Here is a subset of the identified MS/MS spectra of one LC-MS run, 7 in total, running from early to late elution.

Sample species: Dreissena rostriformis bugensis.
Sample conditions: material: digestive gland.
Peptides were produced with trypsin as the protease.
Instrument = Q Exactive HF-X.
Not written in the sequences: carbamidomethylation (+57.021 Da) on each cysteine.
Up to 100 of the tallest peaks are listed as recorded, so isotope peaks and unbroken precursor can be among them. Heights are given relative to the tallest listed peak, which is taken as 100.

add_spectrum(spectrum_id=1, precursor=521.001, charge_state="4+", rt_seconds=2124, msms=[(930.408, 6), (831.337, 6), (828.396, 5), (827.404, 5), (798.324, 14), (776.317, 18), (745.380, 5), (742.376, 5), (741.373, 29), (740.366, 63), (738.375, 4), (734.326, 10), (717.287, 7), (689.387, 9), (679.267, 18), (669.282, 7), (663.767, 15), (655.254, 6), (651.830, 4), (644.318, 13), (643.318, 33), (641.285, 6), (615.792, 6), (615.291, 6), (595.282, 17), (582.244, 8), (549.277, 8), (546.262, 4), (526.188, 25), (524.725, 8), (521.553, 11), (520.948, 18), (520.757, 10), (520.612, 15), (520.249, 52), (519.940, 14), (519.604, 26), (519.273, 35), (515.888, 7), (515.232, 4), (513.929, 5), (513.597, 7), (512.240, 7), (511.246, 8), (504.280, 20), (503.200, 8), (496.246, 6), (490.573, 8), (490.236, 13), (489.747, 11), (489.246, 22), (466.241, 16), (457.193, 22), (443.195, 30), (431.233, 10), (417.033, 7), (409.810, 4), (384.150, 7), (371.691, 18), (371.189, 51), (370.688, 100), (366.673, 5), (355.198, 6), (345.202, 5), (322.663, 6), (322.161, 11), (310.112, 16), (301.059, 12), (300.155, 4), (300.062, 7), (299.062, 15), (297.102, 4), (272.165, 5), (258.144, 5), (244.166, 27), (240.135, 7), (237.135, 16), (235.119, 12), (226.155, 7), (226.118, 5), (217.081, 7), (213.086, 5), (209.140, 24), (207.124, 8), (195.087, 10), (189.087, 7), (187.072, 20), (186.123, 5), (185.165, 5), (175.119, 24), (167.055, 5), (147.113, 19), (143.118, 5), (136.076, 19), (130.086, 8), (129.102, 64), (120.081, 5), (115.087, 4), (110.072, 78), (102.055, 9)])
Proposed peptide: SEHGDPRPCLNEGKEVTR
How sure: 90%
Competing matches: n/a
Formula: C84H137N29O31S | Monoisotopic mass: 2079.9756 Da | Bonds covered: 6 of 17 | Precursor neutral mass: 2079.975 Da
What each peak is: {"102.055": "immonium E", "110.072": "immonium H", "175.119": "y1", "189.087": "a2", "217.081": "b2", "310.112": "HGD internal", "345.202": "y6++", "466.241": "DPRP internal", "504.280": "y4", "511.246": "PRPC internal", "519.273": "y13+++", "519.604": "y13+++ 13C", "519.940": "y13+++ 13C2", "526.188": "b5", "643.318": "y11-NH3++", "651.830": "y11++", "689.387": "y6", "738.375": "PRPCLN internal", "827.404": "y14-NH3++"}

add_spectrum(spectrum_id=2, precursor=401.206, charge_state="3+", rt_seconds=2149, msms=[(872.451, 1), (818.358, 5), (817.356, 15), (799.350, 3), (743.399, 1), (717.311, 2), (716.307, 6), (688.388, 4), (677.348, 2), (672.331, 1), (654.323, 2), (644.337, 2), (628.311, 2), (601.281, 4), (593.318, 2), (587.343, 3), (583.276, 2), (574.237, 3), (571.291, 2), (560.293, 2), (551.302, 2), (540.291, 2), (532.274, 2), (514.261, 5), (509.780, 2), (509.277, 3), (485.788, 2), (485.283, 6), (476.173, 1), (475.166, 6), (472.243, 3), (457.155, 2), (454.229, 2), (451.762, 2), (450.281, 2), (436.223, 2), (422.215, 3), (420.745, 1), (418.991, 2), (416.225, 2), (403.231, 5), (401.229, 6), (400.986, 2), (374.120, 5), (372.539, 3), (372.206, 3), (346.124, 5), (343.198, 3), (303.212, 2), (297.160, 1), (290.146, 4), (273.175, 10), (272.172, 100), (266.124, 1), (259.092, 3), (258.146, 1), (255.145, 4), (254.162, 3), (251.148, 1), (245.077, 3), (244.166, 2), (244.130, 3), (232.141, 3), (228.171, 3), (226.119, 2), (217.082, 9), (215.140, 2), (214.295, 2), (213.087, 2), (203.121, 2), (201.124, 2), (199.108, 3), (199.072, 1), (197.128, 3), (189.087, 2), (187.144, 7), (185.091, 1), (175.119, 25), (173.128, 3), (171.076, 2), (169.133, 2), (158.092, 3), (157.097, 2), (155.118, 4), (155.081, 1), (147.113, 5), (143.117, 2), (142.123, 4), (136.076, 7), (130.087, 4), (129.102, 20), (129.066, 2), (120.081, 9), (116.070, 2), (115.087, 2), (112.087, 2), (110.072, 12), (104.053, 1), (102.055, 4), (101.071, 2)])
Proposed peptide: ITDEEVKDPR
How sure: 95%
Competing matches: n/a
Formula: C50H84N14O20 | Monoisotopic mass: 1200.5986 Da | Bonds covered: 6 of 9 | Precursor neutral mass: 1200.596 Da
What each peak is: {"102.055": "immonium E", "112.087": "immonium R-NH3", "158.092": "y1-NH3", "175.119": "y1", "187.144": "a2", "197.128": "b2-H2O", "215.140": "b2", "254.162": "y2-H2O", "255.145": "y2-NH3", "258.146": "y4++", "272.172": "y2", "273.175": "y2 13C", "343.198": "VKD internal", "346.124": "TDE internal", "372.206": "y6++", "374.120": "DEE internal", "472.243": "EVKD internal", "475.166": "TDEE internal", "476.173": "TDEE internal 13C", "743.399": "y6", "872.451": "y7"}

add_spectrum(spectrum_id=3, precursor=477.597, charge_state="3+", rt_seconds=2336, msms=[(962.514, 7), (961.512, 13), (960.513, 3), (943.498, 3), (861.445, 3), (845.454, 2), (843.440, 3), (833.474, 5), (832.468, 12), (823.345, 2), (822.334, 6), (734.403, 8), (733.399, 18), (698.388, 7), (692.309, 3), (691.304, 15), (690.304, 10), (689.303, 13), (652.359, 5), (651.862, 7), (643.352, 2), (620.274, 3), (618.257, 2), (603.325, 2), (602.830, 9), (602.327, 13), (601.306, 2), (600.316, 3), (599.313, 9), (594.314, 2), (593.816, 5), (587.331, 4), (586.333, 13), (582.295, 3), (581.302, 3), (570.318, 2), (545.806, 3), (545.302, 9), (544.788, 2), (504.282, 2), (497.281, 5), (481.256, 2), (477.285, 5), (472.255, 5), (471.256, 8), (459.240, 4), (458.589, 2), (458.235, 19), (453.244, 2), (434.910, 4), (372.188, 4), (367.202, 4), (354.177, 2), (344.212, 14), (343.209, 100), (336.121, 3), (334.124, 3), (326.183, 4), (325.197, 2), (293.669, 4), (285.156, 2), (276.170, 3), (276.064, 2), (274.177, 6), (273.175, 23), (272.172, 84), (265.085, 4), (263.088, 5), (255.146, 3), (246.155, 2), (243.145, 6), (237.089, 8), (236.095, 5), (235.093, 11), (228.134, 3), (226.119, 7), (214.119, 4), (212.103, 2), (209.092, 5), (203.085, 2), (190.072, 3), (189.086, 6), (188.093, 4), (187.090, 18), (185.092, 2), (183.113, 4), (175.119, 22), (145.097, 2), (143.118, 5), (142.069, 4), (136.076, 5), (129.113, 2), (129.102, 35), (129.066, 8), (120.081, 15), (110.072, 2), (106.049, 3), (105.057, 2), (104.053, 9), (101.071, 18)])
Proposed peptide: GAVNKEVFKDPAR
How sure: 99%
Competing matches: n/a
Formula: C63H103N19O19 | Monoisotopic mass: 1429.7678 Da | Bonds covered: 12 of 12 | Precursor neutral mass: 1429.769 Da
What each peak is: {"101.071": "a2", "120.081": "immonium F", "129.066": "b2", "129.113": "immonium R", "175.119": "y1", "214.119": "VN internal", "228.134": "b3", "243.145": "NK internal", "246.155": "y2", "276.170": "FK internal", "285.156": "y5-NH3++", "293.669": "y5++", "325.197": "y3-H2O", "326.183": "y3-NH3", "343.209": "y3", "344.212": "y3 13C", "354.177": "NKE-H2O internal", "367.202": "y6++", "372.188": "NKE internal", "434.910": "y11+++", "453.244": "b5-NH3", "458.235": "y4", "458.589": "y12+++", "459.240": "y4 13C", "471.256": "VNKE internal", "481.256": "y8++", "504.282": "KEVF internal", "544.788": "b10++", "545.302": "y9++", "545.806": "y9++ 13C", "581.302": "b6-H2O", "582.295": "b6-NH3", "586.333": "y5", "587.331": "y5 13C", "593.816": "y10-NH3++", "594.314": "y10-NH3++ 13C", "599.313": "b6", "600.316": "b6 13C", "602.327": "y10++", "602.830": "y10++ 13C", "643.352": "y11-NH3++", "651.862": "y11++", "652.359": "y11++ 13C", "698.388": "b7", "733.399": "y6", "734.403": "y6 13C", "832.468": "y7", "833.474": "y7 13C", "845.454": "b8", "943.498": "y8-H2O", "961.512": "y8", "962.514": "y8 13C"}

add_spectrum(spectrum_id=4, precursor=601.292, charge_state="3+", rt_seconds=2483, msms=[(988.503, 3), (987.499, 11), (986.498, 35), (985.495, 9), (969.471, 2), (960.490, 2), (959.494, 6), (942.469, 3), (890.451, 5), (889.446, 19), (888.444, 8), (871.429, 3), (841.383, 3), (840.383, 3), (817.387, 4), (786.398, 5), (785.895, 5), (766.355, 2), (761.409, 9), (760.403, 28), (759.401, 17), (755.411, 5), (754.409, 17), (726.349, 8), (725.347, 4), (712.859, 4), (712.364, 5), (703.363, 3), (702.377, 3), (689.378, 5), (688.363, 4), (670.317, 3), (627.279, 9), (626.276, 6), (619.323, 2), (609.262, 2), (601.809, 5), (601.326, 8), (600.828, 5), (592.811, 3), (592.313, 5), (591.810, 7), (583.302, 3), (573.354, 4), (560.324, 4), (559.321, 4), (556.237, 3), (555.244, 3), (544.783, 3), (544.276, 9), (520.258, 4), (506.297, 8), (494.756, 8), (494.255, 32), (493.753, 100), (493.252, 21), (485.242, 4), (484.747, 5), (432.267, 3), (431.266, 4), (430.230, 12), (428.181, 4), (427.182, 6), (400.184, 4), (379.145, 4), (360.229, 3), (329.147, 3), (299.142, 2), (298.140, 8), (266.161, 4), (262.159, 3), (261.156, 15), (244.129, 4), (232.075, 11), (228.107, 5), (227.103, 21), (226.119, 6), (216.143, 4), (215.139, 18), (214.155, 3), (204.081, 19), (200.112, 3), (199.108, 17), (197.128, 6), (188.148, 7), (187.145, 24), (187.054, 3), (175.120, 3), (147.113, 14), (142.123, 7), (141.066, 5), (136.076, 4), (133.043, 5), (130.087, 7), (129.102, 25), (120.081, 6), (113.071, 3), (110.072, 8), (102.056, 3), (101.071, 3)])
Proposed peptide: CAFSTTDHKPINPGEK
How sure: 99%
Competing matches: n/a
Formula: C77H120N22O26S | Monoisotopic mass: 1800.8465 Da | Bonds covered: 6 of 15 | Precursor neutral mass: 1800.854 Da
What each peak is: {"102.056": "immonium E", "110.072": "immonium H", "120.081": "immonium F", "129.102": "y1-H2O", "130.087": "y1-NH3", "133.043": "a1", "147.113": "y1", "204.081": "a2", "232.075": "b2", "379.145": "b3", "430.230": "y4", "544.276": "y5", "703.363": "y13-H2O++", "712.364": "y13++", "712.859": "y13++ 13C", "726.349": "b13-H2O++", "754.409": "y7", "755.411": "y7 13C", "785.895": "y14++", "786.398": "y14++ 13C"}

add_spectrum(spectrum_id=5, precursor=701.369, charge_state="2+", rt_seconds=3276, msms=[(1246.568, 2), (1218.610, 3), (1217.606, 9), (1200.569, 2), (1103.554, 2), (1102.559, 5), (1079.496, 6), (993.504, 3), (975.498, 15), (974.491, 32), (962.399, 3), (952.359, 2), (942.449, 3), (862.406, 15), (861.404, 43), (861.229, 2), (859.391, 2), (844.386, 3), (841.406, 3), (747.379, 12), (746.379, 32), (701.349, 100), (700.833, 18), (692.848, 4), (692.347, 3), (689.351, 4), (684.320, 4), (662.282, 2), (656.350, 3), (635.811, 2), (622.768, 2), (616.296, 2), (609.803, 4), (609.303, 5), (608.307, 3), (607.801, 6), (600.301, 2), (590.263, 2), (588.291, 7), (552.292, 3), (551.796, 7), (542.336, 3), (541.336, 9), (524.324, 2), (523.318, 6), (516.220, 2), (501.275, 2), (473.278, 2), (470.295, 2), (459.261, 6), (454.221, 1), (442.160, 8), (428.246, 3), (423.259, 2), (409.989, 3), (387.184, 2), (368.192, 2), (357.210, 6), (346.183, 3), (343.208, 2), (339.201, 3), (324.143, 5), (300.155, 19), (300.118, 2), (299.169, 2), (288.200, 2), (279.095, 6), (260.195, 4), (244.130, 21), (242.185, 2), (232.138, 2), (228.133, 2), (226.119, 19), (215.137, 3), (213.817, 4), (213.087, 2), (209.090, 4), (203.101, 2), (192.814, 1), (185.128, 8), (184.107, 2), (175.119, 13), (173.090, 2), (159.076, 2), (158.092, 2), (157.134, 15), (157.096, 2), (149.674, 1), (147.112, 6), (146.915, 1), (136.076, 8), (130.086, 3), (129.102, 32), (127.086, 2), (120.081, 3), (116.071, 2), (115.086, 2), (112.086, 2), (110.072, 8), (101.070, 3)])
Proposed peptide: AIDKLDGTEINGR
How sure: 99%
Competing matches: n/a
Formula: C58H100N18O22 | Monoisotopic mass: 1400.7260 Da | Bonds covered: 10 of 12 | Precursor neutral mass: 1400.723 Da
What each peak is: {"112.086": "immonium R-NH3", "157.134": "a2", "158.092": "y1-NH3", "159.076": "GT internal", "175.119": "y1", "185.128": "b2", "228.133": "IN internal", "232.138": "y2", "242.185": "KL internal", "244.130": "DK internal", "300.155": "b3", "346.183": "y3", "357.210": "IDK internal", "387.184": "LDGT internal", "428.246": "b4", "459.261": "y4", "470.295": "IDKL internal", "523.318": "b5-H2O", "524.324": "b5-H2O 13C", "541.336": "b5", "542.336": "b5 13C", "551.796": "y10++", "600.301": "y11-H2O++", "609.303": "y11++", "609.803": "y11++ 13C", "656.350": "b6", "689.351": "y6", "692.848": "p-NH3++", "746.379": "y7", "747.379": "y7 13C", "844.386": "y8-NH3", "861.404": "y8", "862.406": "y8 13C", "974.491": "y9", "975.498": "y9 13C", "1200.569": "y11-NH3", "1217.606": "y11", "1218.610": "y11 13C"}

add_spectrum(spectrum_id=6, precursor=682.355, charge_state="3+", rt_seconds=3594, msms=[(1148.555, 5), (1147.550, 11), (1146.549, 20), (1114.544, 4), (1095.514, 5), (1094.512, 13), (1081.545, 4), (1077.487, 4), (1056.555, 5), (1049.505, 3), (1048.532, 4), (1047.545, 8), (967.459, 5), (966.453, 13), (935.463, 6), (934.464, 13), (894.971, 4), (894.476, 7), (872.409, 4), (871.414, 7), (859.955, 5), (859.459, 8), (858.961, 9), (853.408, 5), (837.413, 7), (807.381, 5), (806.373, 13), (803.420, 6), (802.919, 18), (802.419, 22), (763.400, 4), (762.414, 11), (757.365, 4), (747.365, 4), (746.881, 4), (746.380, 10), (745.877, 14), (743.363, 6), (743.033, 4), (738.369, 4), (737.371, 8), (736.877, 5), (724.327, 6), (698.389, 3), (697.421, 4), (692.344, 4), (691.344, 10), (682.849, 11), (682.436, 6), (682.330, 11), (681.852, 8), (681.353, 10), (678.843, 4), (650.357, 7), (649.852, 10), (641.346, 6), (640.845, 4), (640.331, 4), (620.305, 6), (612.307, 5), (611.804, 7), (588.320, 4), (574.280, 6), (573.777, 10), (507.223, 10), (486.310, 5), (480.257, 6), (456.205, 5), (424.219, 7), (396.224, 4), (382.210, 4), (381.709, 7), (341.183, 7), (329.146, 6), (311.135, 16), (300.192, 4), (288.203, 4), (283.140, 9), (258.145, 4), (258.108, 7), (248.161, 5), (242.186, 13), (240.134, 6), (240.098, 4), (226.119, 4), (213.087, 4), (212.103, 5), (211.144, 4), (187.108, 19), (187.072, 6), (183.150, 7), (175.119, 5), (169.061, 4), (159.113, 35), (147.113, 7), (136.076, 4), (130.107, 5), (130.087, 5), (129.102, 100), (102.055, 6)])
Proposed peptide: EGAALLEGEKLGDTRQETK
How sure: 99%
Competing matches: n/a
Formula: C85H145N25O33 | Monoisotopic mass: 2044.0437 Da | Bonds covered: 11 of 18 | Precursor neutral mass: 2044.043 Da
What each peak is: {"102.055": "a1", "129.102": "y1-H2O", "130.087": "y1-NH3", "130.107": "y1-H2O 13C", "147.113": "y1", "169.061": "b2-H2O", "187.072": "b2", "240.098": "b3-H2O", "248.161": "y2", "258.108": "b3", "311.135": "b4-H2O", "329.146": "b4", "381.709": "y6++", "382.210": "y6++ 13C", "424.219": "b5-H2O", "588.320": "y10++", "736.877": "y13-H2O++", "737.371": "y13-NH3++", "745.877": "y13++", "746.380": "y13++ 13C", "746.881": "y13++ 13C2", "762.414": "y6", "802.419": "y14++", "802.919": "y14++ 13C", "803.420": "y14++ 13C2", "858.961": "y15++", "859.459": "y15++ 13C", "859.955": "y15++ 13C2", "894.476": "y16++", "894.971": "y16++ 13C", "934.464": "y8", "935.463": "y8 13C", "1047.545": "y9"}

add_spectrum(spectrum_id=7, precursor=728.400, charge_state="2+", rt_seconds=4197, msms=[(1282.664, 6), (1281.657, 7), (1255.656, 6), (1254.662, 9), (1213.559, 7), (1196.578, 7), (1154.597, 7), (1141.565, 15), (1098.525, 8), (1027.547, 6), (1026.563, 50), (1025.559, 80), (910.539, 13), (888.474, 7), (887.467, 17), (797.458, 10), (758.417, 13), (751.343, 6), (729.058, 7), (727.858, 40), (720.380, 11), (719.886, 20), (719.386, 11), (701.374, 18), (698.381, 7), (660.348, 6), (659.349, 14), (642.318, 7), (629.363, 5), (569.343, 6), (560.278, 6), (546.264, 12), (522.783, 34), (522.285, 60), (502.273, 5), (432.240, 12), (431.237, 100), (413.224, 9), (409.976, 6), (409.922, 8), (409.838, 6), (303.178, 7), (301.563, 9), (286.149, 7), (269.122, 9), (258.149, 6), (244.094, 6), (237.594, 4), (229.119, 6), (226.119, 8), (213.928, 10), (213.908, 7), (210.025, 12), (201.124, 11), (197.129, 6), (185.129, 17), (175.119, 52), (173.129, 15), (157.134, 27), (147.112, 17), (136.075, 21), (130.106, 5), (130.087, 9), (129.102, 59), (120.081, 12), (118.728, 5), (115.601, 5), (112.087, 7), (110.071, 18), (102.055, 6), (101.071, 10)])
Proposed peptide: ALLDREVLDQQR
How sure: 99%
Competing matches: n/a
Formula: C61H106N20O21 | Monoisotopic mass: 1454.7841 Da | Bonds covered: 9 of 11 | Precursor neutral mass: 1454.785 Da
What each peak is: {"101.071": "immonium Q", "102.055": "immonium E", "112.087": "immonium R-NH3", "157.134": "a2", "175.119": "y1", "185.129": "b2", "201.124": "LD-CO internal", "229.119": "LD internal", "244.094": "DQ internal", "286.149": "y2-NH3", "303.178": "y2", "413.224": "y3-H2O", "431.237": "y3", "432.240": "y3 13C", "522.285": "y8++", "522.783": "y8++ 13C", "546.264": "y4", "569.343": "b5", "642.318": "y5-NH3", "659.349": "y5", "660.348": "y5 13C", "698.381": "b6", "719.886": "p-NH3++", "758.417": "y6", "797.458": "b7", "887.467": "y7", "888.474": "y7 13C", "910.539": "b8", "1025.559": "b9", "1026.563": "b9 13C", "1141.565": "y9-NH3"}